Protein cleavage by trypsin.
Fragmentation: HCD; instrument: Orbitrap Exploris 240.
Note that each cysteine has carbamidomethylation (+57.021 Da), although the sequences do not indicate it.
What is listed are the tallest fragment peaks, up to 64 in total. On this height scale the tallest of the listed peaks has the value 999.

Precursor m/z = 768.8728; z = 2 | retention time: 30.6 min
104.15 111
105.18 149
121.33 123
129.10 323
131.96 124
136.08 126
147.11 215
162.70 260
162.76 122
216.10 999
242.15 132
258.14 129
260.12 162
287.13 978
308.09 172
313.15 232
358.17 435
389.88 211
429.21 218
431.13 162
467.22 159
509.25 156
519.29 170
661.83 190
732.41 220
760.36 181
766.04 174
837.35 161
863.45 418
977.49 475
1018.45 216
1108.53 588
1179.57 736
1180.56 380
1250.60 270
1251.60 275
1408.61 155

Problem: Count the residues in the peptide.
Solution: 14 amino acid residues.

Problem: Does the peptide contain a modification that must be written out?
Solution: No, none to report.

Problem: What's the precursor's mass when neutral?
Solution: 1535.731 Da, obtained as 2 × (m/z − 1.00728).

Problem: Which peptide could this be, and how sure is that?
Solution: TNAAAMNMGRPFQK (secure)

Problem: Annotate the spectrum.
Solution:
129.10  y1-H2O
147.11  y1
216.10  b2
258.14  y2-NH3
287.13  b3
358.17  b4
429.21  b5
519.29  y4
732.41  y6
760.36  prec-NH3^2
863.45  y7
977.49  y8
1018.45  b10
1108.53  y9
1179.57  y10
1250.60  y11
1251.60  y11 iso1

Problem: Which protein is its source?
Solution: La-related protein 4 (LARP4, Q71RC2), residues 359 to 372.

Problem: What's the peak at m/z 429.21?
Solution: The m/z 429.21 peak is b5, meaning the first 5 residues (TNAAA), charge 1+.

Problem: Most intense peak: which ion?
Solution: The ion at m/z 216.10 is b2, corresponding to the first 2 residues (TN), charge 1+.

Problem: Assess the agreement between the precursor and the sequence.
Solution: We calculate m/z 768.8741, so the error is -1.7 ppm.